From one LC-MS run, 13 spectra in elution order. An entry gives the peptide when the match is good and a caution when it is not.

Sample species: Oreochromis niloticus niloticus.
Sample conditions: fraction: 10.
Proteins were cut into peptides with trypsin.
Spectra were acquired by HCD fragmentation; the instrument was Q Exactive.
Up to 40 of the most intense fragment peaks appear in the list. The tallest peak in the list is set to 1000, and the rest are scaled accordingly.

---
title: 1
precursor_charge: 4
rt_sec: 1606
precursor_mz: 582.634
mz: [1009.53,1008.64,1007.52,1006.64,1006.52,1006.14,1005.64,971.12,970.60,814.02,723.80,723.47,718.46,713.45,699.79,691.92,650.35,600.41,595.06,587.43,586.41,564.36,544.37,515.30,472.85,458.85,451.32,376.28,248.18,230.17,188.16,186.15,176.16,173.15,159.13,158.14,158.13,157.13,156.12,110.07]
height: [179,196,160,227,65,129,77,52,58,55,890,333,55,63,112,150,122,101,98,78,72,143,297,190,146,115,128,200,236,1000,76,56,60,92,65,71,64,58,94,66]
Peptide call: (+229.16)-K(+229.16)K(+229.16)PSAPEK(+229.16)PAK(+229.16) isolated at M+1 (0.99)
PTMs: a TMT 6/10/11-plex tag on the N-terminus, a TMT 6/10/11-plex tag on K1, a TMT 6/10/11-plex tag on K2, a TMT 6/10/11-plex tag on K8 and a TMT 6/10/11-plex tag on K11 | Theoretical neutral mass: 2325.5122 Da | Intensity explained: 37% | Bond coverage: 6 of 10 | Stretches of unproven order: P3-A5, P6-E7, P9-A10
Peaks accounted for:
230.17 intact tag
544.37 y3
376.28 y1
691.92 y9²⁺
472.85 b2²⁺
564.36 y6²⁺
451.32 y4²⁺
600.41 b5²⁺
595.06 b8³⁺
587.43 b1
713.45 b7²⁺

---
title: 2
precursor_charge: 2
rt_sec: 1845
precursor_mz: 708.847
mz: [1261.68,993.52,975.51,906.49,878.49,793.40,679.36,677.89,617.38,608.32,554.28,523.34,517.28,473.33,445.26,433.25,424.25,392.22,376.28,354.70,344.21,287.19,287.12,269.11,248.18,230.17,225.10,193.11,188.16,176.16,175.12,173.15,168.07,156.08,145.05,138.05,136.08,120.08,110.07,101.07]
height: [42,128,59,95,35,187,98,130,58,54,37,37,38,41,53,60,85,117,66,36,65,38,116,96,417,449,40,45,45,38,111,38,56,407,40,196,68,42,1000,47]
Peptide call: (+229.16)-NTYANLSHMH (0.99)
PTMs: a TMT 6/10/11-plex tag on the N-terminus | Theoretical neutral mass: 1415.6819 Da | Intensity explained: 61% | Bond coverage: 9 of 9 | Specificity: one end was not made by the enzyme | Stretches of unproven order: none
Peaks accounted for:
110.07 imm. H
230.17 intact tag
156.08 y1
793.40 b5
993.52 b7
287.12 y2
679.36 b4
269.11 y2-H2O
906.49 b6
136.08 imm. Y
344.21 b1
975.51 b7-H2O
608.32 b3
445.26 b2
225.10 internal-SH
878.49 a6

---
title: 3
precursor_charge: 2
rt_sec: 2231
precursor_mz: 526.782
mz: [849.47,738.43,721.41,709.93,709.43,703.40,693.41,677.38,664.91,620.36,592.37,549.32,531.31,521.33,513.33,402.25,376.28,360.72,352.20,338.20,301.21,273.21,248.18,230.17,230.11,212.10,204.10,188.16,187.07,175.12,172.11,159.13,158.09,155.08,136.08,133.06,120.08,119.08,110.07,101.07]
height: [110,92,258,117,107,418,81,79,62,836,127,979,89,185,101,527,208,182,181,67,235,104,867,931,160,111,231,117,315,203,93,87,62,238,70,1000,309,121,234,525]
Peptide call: (+229.16)-ATFATQAN (0.99)
PTMs: a TMT 6/10/11-plex tag on the N-terminus | Theoretical neutral mass: 1051.5501 Da | Intensity explained: 70% | Bond coverage: 7 of 7 | Specificity: one end was not made by the enzyme | Stretches of unproven order: none
Peaks accounted for:
133.06 y1
549.32 b3
230.17 intact tag
620.36 b4
402.25 b2
101.07 imm. Q
703.40 b5-H2O
187.07 y2-NH3
120.08 imm. F
721.41 b5
301.21 b1
204.10 y2
521.33 a3
230.11 internal-TQ
592.37 a4
212.10 internal-TQ-H2O
849.47 b6
273.21 a1
531.31 b3-H2O
693.41 a5

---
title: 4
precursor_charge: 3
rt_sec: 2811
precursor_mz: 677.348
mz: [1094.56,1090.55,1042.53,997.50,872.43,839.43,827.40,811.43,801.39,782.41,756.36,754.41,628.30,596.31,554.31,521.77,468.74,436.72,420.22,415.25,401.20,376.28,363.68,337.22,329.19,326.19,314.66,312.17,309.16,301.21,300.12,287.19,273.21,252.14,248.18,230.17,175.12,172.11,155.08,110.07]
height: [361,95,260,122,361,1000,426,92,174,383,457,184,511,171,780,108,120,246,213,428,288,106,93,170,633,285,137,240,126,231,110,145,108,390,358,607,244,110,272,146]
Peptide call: (+229.16)-GPP(+15.99)GPMGPPGLAGAP(+15.99)GEPGR (0.70)
Peaks accounted for:
839.43 b7
554.31 b4
329.19 y3
230.17 intact tag
628.30 y6
756.36 y8
827.40 y9
252.14 internal-GPP
782.41 b6
1094.56 y12
872.43 y19²⁺
155.08 internal-GP
175.12 y1
312.17 y3-NH3
754.41 a6
596.31 y13²⁺
287.19 b1
314.66 y6²⁺
309.16 internal-GPPG
997.50 y11
300.12 internal-P(+15.99)GE
1090.55 b10
811.43 a7

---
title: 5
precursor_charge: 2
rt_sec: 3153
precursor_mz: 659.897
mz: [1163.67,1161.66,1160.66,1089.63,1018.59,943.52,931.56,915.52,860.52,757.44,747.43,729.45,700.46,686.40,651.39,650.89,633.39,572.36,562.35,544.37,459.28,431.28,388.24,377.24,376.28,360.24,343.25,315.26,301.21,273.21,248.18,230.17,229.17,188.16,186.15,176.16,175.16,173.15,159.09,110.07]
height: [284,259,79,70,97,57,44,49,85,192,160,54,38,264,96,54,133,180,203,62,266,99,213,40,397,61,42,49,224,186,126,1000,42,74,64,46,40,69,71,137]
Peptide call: (+229.16)-ASALNAWK(+229.16) (0.99)
PTMs: a TMT 6/10/11-plex tag on the N-terminus and a TMT 6/10/11-plex tag on K8 | Theoretical neutral mass: 1317.7811 Da | Intensity explained: 74% | Bond coverage: 7 of 7 | Specificity: one end was not made by the enzyme | Stretches of unproven order: none
Peaks accounted for:
230.17 intact tag
376.28 y1
459.28 b3
686.40 b5
301.21 b1
388.24 b2
562.35 y2
757.44 b6
273.21 a1
572.36 b4
747.43 y4
633.39 y3
431.28 a3
1018.59 y7
651.39 precursor-NH3²⁺
860.52 y5
159.09 imm. W
544.37 a4
360.24 a2
943.52 b7
650.89 precursor-H2O²⁺
729.45 a6
915.52 a7
931.56 y6

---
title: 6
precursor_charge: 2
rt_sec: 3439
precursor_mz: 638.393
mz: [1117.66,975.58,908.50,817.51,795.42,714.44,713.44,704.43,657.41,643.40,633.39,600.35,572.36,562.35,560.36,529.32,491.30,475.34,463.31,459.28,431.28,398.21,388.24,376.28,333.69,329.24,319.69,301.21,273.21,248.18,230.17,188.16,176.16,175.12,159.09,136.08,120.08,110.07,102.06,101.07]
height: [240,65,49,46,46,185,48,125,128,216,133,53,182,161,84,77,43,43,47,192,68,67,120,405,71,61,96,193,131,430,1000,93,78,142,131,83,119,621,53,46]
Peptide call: (+229.16)-ASALAAWK(+229.16) (0.99)
PTMs: a TMT 6/10/11-plex tag on the N-terminus and a TMT 6/10/11-plex tag on K8 | Theoretical neutral mass: 1274.7753 Da | Intensity explained: 54% | Bond coverage: 7 of 7 | Specificity: one end was not made by the enzyme | Stretches of unproven order: none
Peaks accounted for:
230.17 intact tag
376.28 y1
643.40 b5
301.21 b1
459.28 b3
714.44 b6
572.36 b4
562.35 y2
633.39 y3
159.09 imm. W
273.21 a1
704.43 y4
388.24 b2
431.28 a3
975.58 y7
817.51 y5

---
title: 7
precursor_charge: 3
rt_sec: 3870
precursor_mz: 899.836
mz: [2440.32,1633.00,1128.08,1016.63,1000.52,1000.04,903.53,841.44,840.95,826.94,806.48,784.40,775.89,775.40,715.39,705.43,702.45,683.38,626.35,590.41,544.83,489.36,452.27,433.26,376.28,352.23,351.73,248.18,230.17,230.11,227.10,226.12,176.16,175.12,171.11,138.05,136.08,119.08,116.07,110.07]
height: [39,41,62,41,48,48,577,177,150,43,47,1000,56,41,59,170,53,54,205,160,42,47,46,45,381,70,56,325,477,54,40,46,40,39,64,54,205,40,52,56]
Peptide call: (+229.16)-K(+229.16)DYLTGDNSDIIPTDTIK(+229.16) isolated at M+1 (0.99)
PTMs: a TMT 6/10/11-plex tag on the N-terminus, a TMT 6/10/11-plex tag on K1 and a TMT 6/10/11-plex tag on K18 | Theoretical neutral mass: 2695.4889 Da | Intensity explained: 77% | Bond coverage: 12 of 17 | Stretches of unproven order: K1-D2, L4-D7, S9-D10
Peaks accounted for:
784.40 b10²⁺
903.53 y6
230.17 intact tag
376.28 y1
136.08 imm. Y
626.35 b7²⁺
841.44 b11²⁺ M+1
705.43 y4
590.41 y3
840.95 b11²⁺
352.23 b2²⁺ M+1
351.73 b2²⁺
775.89 b10-NH3²⁺
683.38 b8²⁺
702.45 b2
489.36 y2
806.48 y5
452.27 y6²⁺
433.26 b3²⁺
775.40 b10-H2O²⁺
1016.63 y7

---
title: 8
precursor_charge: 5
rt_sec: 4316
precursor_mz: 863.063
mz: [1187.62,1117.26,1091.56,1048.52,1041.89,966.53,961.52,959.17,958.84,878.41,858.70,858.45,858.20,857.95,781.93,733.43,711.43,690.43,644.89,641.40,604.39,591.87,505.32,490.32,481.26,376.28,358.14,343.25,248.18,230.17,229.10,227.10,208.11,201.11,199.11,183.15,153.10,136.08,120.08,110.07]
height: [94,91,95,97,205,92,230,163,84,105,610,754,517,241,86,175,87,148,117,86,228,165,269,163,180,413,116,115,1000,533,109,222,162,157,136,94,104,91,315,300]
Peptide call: (+229.16)-GLMLASEK(+229.16)PFVFTHVDGRPVEQPEPEPMEVEK(+229.16) isolated at M+1 (0.90)
PTMs: a TMT 6/10/11-plex tag on the N-terminus, a TMT 6/10/11-plex tag on K8 and a TMT 6/10/11-plex tag on K32 | Theoretical neutral mass: 4309.2735 Da | Intensity explained: 38% | Bond coverage: 8 of 31 | Stretches of unproven order: G1-K8, P9-Q22, P23-E24, P25-E26, P27-M28
Peaks accounted for:
230.17 intact tag
376.28 y1
120.08 imm. F
110.07 imm. H
505.32 y2
961.52 y6
604.39 y3
1041.89 b24³⁺
481.26 y6²⁺
733.43 y4
644.89 b8²⁺
358.14 internal-EPM
1187.62 y8
966.53 b22³⁺
1117.26 b26³⁺

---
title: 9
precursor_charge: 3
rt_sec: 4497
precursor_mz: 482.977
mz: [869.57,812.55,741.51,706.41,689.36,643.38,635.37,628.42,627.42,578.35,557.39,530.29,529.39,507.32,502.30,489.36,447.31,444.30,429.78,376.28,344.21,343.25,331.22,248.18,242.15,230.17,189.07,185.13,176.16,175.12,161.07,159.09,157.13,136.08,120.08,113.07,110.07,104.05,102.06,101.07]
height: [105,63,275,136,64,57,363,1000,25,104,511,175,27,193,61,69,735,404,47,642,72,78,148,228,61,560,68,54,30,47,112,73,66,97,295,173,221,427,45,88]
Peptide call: (+229.16)-TLIALAGMAK(+229.16) (0.99)
PTMs: a TMT 6/10/11-plex tag on the N-terminus and a TMT 6/10/11-plex tag on K10 | Theoretical neutral mass: 1445.9046 Da | Intensity explained: 73% | Bond coverage: 9 of 9 | Specificity: one end was not made by the enzyme | Stretches of unproven order: none
Peaks accounted for:
628.42 b4
447.31 y2
376.28 y1
230.17 intact tag
557.39 b3
104.05 imm. M
444.30 b2
635.37 y4
741.51 b5
331.22 b1
706.41 y5
161.07 internal-GM-CO
869.57 b7
578.35 y3
189.07 internal-GM
157.13 internal-IA-CO
812.55 b6
242.15 internal-LAG
185.13 internal-IA
529.39 a3

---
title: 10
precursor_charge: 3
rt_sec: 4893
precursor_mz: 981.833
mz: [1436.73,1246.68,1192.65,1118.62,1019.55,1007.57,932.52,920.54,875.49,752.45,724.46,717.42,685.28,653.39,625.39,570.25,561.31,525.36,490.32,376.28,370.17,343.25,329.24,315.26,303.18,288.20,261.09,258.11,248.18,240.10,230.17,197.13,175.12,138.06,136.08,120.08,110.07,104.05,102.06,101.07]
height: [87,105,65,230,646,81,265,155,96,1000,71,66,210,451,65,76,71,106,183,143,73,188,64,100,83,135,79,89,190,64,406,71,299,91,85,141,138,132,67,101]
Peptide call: (+229.16)-IFYVPASGGAEDMEQVSGGTTNTILR isolated at M+1 (0.99)
PTMs: a TMT 6/10/11-plex tag on the N-terminus | Theoretical neutral mass: 2941.4694 Da | Intensity explained: 83% | Bond coverage: 16 of 25 | Stretches of unproven order: P5-A6, G8-A10, E11-D12, M13-E14, G19-T20, T21-I24
Peaks accounted for:
752.45 b4
1019.55 y10
653.39 b3
230.17 intact tag
175.12 y1
932.52 y9
1118.62 y11
343.25 b1
490.32 b2
920.54 b6
120.08 imm. F
288.20 y2
104.05 imm. M
1246.68 y12
101.07 imm. Q
315.26 a1
875.49 y8
258.11 internal-EQ
1436.73 b12
136.08 imm. Y
1007.57 b7
261.09 internal-ME
370.17 internal-PASGG
197.13 internal-VP
724.46 a4
102.06 imm. E
717.42 y6
1192.65 b10
625.39 a3
240.10 internal-EQ-H2O

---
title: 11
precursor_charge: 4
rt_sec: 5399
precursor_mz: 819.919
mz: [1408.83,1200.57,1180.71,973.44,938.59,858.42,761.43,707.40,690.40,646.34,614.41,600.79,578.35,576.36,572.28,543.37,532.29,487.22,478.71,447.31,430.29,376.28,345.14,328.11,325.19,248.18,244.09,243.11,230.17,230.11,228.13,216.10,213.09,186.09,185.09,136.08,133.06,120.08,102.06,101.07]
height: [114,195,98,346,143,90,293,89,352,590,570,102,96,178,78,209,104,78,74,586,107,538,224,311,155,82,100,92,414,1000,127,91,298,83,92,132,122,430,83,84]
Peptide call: (+229.16)-SNTNPDDLGGLANQLTNEFGNLANEAK(+229.16) isolated at M+1 (0.80)
Peaks accounted for:
646.34 b4
447.31 y2
376.28 y1
120.08 imm. F
230.17 intact tag
690.40 y4
973.44 b7
328.11 internal-PDD
213.09 internal-PD
761.43 y5
345.14 internal-TNE
1200.57 b10
576.36 y3
228.13 internal-NL
430.29 y2-NH3
532.29 b3
244.09 internal-NE
243.11 internal-NQ
185.09 internal-PD-CO
216.10 internal-NT
858.42 b6
101.07 imm. Q
186.09 internal-AN
102.06 imm. E

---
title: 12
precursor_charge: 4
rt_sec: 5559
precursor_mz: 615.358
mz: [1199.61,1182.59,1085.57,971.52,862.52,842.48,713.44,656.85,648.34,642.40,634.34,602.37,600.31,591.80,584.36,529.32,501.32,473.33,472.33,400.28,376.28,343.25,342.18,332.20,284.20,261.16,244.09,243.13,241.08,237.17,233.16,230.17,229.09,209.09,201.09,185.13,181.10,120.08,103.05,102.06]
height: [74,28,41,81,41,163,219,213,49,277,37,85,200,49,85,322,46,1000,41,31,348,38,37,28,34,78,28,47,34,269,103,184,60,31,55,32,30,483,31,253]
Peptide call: (+229.16)-LGEIAEENNLVAIFLEPK(+229.16) isolated at M+1 (0.99)
PTMs: a TMT 6/10/11-plex tag on the N-terminus and a TMT 6/10/11-plex tag on K18 | Theoretical neutral mass: 2456.3932 Da | Intensity explained: 86% | Bond coverage: 13 of 17 | Stretches of unproven order: L10-I13, F14-L15
Peaks accounted for:
473.33 y2
120.08 imm. F
376.28 y1
529.32 b3
642.40 b4
237.17 y2²⁺
102.06 imm. E
713.44 b5
230.17 intact tag
842.48 b6
233.16 internal-IF-CO
584.36 y3-H2O
602.37 y3
971.52 b7
261.16 internal-IF
1199.61 b9
229.09 internal-NN
201.09 internal-AE
243.13 internal-EI
501.32 a3
1085.57 b8
862.52 y5
343.25 b1
342.18 internal-NNL
284.20 internal-LVA
185.13 internal-IA
400.28 b2
1182.59 b9-NH3
244.09 internal-EN
332.20 internal-AIF

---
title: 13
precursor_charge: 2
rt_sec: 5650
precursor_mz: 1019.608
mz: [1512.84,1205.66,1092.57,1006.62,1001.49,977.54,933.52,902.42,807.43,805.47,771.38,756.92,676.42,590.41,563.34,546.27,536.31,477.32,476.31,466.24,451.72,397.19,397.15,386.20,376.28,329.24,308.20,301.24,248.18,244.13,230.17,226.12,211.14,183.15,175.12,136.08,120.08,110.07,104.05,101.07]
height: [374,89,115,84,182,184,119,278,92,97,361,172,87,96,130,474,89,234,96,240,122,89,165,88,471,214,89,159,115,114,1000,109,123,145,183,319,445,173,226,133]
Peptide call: (+229.16)-VFSIEQVTAMLLTK(+229.16) (0.99)
PTMs: a TMT 6/10/11-plex tag on the N-terminus and a TMT 6/10/11-plex tag on K14 | Theoretical neutral mass: 2037.1950 Da | Intensity explained: 44% | Bond coverage: 10 of 13 | Stretches of unproven order: T8-L11
Peaks accounted for:
230.17 intact tag
376.28 y1
120.08 imm. F
477.32 y2
104.05 imm. M
329.24 b1
301.24 a1
101.07 imm. Q
563.34 b3
933.52 b6
805.47 b5
590.41 y3
476.31 b2
676.42 b4
1006.62 y7